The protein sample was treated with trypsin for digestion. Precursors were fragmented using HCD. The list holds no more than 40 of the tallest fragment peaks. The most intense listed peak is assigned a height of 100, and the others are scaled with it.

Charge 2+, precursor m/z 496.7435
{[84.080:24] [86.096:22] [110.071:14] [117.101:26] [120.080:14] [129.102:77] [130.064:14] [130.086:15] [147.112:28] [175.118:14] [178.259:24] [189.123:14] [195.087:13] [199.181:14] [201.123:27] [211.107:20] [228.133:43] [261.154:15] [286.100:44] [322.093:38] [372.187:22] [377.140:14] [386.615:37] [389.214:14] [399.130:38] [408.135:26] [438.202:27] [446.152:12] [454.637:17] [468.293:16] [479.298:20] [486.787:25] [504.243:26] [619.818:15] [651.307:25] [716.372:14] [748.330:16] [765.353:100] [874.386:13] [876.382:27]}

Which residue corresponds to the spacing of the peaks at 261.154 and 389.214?
Gap of 128.060 observed, consistent with residue mass 128.059 for glutamine (Q).

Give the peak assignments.
y1 +K at 147.112; y2 +N at 261.154; y3 +Q at 389.214; y4 +D at 504.243; y5 +F at 651.307; y6 +N at 765.353; b2 +VQ at 228.133; y1-H2O at 129.102; y1-NH3 at 130.086; y3-NH3 at 372.187; y6-NH3 at 748.330; y7-NH3 at 876.382; y7-H2O++ at 438.202; b2-NH3 at 211.107; immonium K-NH3 at 84.080; immonium F at 120.080

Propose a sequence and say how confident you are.
VQNFDQNK, 0.99

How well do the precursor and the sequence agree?
Against the calculated m/z of 496.7434, the error is +0.1 ppm.